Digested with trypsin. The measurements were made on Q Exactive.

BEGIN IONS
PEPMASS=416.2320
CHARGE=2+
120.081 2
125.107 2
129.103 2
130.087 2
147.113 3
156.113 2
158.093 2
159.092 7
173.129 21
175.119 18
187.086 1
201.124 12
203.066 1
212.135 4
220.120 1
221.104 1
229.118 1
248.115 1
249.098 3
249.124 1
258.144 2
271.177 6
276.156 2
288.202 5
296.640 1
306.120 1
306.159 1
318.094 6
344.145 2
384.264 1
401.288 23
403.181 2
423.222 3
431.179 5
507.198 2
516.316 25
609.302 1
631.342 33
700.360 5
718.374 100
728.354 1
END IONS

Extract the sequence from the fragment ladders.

The precursor ion at m/z 416.2320 carries charge 2+, so its neutral mass is 830.449 Da.

Stepping through the y ions from the C-terminus, beginning from water plus a proton (19.018):
y1 175.119: +156.101 = R
y2 288.202: +113.083 = L/I
y3 401.288: +113.086 = L/I
y4 516.316: +115.028 = D
y5 631.342: +115.026 = D
y6 718.374: +87.032 = S
Step from the final y ion to the whole peptide (MH+): 113.08 = L/I

In the b series, reading runs from the N-terminus and begins at a proton (1.007):
b2 201.124: +200.117 = maybe L/I + S, or T + V; order not shown
b4 431.179: +230.055 = a gap consistent with D + D
Gap from the last b ion to MH+ - H2O: 382.27 = a stretch of undetermined residues

Peptide matched to the spectrum: ISDDIIR, computed mass 830.450 Da. These steps cannot tell L from I.

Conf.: 99%
Fragment ions: 718.37 -> y6, 631.34 -> y5, 516.32 -> y4, 401.29 -> y3, 173.13 -> a2, 175.12 -> y1, 201.12 -> b2, 271.18 -> y2-NH3, 318.09 -> int(SDD), 700.36 -> y6-H2O, 288.20 -> y2, 431.18 -> b4, 158.09 -> y1-NH3, 403.18 -> a4, 344.15 -> int(DDI), 384.26 -> y3-NH3, 203.07 -> int(SD), 229.12 -> int(DI)